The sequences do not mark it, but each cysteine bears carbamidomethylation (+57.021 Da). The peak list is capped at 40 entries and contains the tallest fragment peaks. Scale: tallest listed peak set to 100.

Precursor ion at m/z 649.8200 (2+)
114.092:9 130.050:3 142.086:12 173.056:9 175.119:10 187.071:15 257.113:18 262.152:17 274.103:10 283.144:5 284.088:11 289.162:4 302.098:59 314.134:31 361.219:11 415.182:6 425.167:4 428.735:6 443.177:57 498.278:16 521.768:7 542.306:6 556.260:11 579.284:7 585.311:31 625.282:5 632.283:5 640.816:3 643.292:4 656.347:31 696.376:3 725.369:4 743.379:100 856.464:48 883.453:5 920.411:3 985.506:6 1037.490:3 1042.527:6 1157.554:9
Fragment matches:
mz,ion
114.092,a(1)
142.086,b(1)
173.056,int(DG)
175.119,y(1)
187.071,int(GE)
257.113,b(2)
262.152,y(2)
284.088,int(DGE-H2O)
302.098,int(DGE)
314.134,b(3)
361.219,y(3)
415.182,a(4)
425.167,b(4)-H2O
428.735,y(8)++
443.177,b(4)
498.278,y(4)
521.768,y(10)++
556.260,b(5)
579.284,y(11)++
585.311,y(5)
625.282,b(6)-H2O
640.816,precursor-H2O++
643.292,b(6)
656.347,y(6)
725.369,y(7)-H2O
743.379,y(7)
856.464,y(8)
920.411,b(9)-H2O
985.506,y(9)
1037.490,b(10)
1042.527,y(10)
1157.554,y(11)
Suggested sequence: (ac)-VDGEISASHVSR
Conf.: 99%
Modifications: acetylation on the N-terminus
Theoretical neutral mass: 1297.6262 Da
Backbone bonds with an ion: 11 of 11
From protein: Ropporin-1A (ROPN1, Q9HAT0)
Protein's organism: Homo sapiens
Observed mass: 1297.625 Da
Stretches of unproven order: none

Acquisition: The sample originates from Homo sapiens. Digestion protease: trypsin. Fragmentation | HCD.